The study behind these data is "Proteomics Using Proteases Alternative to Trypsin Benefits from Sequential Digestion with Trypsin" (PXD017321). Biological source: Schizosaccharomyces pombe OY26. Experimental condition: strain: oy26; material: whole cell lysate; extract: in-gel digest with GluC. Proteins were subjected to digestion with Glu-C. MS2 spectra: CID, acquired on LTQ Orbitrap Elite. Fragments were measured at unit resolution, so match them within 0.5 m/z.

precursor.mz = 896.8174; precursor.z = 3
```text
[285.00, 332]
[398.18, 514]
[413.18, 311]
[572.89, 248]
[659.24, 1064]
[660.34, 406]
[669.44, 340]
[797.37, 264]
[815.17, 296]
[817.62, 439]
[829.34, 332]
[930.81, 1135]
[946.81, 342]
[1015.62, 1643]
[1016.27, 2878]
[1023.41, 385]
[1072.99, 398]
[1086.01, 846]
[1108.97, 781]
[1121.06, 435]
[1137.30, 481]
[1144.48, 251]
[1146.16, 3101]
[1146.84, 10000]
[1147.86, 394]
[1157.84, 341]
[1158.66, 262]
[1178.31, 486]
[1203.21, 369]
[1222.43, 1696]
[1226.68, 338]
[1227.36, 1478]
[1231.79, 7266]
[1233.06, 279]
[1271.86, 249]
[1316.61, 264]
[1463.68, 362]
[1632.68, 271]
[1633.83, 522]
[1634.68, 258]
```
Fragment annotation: 659.24 y6, 829.34 y8, 1146.16 y24 2+, 285.00 b3, 398.18 b4, 930.81 b20 2+, 1015.62 b22 2+, 1463.68 y16-H2O, 1137.30 y24-H2O 2+, 660.34 y6 iso1
Best match: NIGIPAAASFKHVSPAGAAVGLPLSDVE (prob. 60%)
Observed mass: 2687.430 Da